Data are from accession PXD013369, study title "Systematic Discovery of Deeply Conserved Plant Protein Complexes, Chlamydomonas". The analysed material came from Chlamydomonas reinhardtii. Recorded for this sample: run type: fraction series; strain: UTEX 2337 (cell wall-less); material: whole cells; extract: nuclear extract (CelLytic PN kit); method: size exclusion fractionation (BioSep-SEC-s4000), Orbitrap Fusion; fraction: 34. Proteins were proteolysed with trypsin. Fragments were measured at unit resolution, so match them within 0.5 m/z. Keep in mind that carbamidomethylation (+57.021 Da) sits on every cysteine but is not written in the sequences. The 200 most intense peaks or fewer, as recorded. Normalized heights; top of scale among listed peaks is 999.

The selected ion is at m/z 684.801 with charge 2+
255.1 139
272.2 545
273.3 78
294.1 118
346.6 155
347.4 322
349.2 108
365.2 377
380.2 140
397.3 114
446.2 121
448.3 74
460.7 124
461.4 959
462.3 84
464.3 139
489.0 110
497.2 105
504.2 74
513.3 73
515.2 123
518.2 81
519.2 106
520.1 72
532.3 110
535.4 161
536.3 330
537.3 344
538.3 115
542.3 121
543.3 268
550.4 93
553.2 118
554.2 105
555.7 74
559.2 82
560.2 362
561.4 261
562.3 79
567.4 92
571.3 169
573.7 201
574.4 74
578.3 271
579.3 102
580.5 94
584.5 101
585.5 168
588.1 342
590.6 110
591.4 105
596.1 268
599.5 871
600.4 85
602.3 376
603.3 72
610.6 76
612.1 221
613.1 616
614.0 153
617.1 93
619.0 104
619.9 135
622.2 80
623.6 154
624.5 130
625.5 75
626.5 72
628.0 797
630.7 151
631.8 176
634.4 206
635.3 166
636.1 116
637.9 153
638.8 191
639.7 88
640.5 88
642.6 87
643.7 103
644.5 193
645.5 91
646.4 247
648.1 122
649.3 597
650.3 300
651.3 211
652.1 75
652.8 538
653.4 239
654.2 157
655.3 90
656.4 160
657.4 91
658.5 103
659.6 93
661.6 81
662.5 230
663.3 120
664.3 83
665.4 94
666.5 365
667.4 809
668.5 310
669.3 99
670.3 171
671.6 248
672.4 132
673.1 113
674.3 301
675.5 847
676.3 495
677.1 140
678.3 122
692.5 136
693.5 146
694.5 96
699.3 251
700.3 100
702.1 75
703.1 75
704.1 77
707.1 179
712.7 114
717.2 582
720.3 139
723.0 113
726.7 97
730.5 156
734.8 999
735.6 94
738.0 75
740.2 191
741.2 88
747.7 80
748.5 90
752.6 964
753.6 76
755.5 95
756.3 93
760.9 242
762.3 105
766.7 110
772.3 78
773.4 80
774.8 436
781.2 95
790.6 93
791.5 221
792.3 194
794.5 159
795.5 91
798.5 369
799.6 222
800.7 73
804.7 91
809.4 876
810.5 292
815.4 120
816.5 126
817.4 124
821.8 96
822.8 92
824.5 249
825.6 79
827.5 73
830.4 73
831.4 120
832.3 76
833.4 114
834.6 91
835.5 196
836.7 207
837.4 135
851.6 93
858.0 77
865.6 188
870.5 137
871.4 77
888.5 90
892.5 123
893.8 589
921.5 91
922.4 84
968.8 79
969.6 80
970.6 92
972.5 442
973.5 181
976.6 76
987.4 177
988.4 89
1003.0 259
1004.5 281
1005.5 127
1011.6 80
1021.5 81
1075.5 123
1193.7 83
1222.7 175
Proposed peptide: GGGPQYCANVAM[Oxidation]K (secure)
Modifications: oxidation on M12; Chemical formula: C56H89N17O19S2; Calculated monoisotopic mass: 1367.5962 Da; Explained intensity: 19%; Bond coverage: 9 of 12
Assigned peaks: y2 (294.1), y3 (365.2), y4 (464.3), y5 (578.3), y6 (649.3), y7 (809.4), y8 (972.5), y10^2 (599.5), y11^2 (628.0), b7 (720.3), b10 (1004.5), b11 (1075.5), y4-H2O (446.2), b6-H2O (542.3), b6-NH3 (543.3), b10-NH3 (987.4), b6 or y5-H2O (560.2), y5+i (579.3), y6+i (650.3), y7+i (810.5), y8+i (973.5), b10-NH3+i (988.4), b10+i (1005.5)